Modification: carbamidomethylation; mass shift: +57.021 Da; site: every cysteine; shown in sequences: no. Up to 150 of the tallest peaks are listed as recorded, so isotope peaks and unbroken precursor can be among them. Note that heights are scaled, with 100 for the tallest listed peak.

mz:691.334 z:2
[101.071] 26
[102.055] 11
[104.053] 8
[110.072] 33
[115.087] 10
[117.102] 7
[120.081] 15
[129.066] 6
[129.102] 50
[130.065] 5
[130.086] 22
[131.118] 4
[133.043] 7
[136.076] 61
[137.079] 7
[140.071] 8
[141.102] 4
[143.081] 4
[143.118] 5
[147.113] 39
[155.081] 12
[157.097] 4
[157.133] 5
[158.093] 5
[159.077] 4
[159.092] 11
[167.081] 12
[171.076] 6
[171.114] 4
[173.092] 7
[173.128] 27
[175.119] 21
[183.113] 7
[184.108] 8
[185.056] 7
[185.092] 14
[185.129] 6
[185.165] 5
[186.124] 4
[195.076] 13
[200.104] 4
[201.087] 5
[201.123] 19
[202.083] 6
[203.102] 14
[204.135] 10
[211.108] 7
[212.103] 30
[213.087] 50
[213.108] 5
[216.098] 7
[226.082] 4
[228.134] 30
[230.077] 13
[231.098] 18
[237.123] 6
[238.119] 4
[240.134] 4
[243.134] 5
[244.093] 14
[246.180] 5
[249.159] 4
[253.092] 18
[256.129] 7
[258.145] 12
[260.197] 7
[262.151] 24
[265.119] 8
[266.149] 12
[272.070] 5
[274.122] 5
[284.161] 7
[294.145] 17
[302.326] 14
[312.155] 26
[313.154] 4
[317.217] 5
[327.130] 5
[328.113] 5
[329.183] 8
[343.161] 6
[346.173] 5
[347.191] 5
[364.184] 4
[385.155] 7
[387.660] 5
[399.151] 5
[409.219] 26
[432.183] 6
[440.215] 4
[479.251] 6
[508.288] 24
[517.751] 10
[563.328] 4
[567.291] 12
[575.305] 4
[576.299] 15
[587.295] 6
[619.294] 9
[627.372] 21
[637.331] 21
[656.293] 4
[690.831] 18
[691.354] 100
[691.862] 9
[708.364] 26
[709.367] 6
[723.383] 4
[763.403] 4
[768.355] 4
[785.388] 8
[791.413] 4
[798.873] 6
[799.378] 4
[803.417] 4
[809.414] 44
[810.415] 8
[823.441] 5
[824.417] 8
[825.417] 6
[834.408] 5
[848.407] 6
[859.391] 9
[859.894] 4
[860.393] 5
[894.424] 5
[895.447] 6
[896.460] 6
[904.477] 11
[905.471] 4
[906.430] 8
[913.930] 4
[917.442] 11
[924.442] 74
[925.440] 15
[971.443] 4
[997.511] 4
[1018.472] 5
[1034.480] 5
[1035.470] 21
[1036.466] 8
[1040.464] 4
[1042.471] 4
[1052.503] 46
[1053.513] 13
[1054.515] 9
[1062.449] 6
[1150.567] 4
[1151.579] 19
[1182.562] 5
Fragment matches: 175.119 = y1+ +R; 262.151 = y2+ +S; 409.219 = y3+ +F; 508.288 = y4+ +V; 637.331 = y5+ +E; 708.364 = y6+ +A; 809.414 = y7+ +T; 924.442 = y8+ +D; 1052.503 = y9+ +Q; 1151.579 = y10+ +V; 231.098 = b2+ +ET; 158.093 = y1-NH3+; 346.173 = y6-NH3++; 791.413 = y7-H2O+; 906.430 = y8-H2O+; 1034.480 = y9-H2O+; 1035.470 = y9-NH3+; 517.751 = y9-H2O++; 213.087 = b2-H2O+; 312.155 = b3-H2O+; 440.215 = b4-H2O+; 656.293 = b6-H2O+; 102.055 = a1+; 203.102 = a2+; 329.183 = int(TVQ); 343.161 = int(VQD); 101.071 = imm. Q; 120.081 = imm. F; 709.367 = y6+ isotope; 810.415 = y7+ isotope; 925.440 = y8+ isotope; 1036.466 = y9-NH3+ isotope; 1053.513 = y9+ isotope; 1054.515 = y9+ 2nd isotope
Top candidate: ETVQDTAEVFSR, 99%
PTMs: none | Molecular formula: C58H92N16O23 | Share of listed intensity explained: 35% | Backbone bonds with an ion: 10 of 11 | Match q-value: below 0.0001 | Source protein: ornithine carbamoyltransferase (QR46_4600, A0A132NMX2) | Residues: 105-116 | Precursor neutral mass: 1380.653 Da | Residues the ladder does not order: E1-T2

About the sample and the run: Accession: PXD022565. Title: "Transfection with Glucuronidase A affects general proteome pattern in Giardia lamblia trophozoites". Sample: Giardia duodenalis assemblage B. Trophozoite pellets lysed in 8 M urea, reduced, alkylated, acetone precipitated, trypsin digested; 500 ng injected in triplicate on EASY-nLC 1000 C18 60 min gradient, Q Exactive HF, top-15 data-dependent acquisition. Conditions of this sample: strain: WBC6; material: trophozoites; genotype: wild type (untransfected); medium: modified TYI-S-33. For digestion, trypsin was used. The instrument in this experiment was Q Exactive HF; ions were fragmented by HCD.